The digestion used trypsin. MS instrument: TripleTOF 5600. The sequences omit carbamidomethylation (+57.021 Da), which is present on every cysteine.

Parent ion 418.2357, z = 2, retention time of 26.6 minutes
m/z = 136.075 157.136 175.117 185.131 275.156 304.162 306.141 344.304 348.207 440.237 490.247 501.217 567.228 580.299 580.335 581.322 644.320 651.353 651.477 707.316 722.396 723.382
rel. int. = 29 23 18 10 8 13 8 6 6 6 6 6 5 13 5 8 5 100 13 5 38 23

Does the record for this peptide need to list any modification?
No, none.

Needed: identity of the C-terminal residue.
That is arginine (R).

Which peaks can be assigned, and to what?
{"175.117": "y1+ +R", "304.162": "y2+ +E", "580.299": "y4+ +YL", "651.353": "y5+ +A", "722.396": "y6+ +A", "185.131": "b2+ +LA", "157.136": "a2+", "136.075": "imm. Y"}

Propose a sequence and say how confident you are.
LAAYLER 0.98

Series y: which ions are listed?
y1, y2, y4, y5 and y6.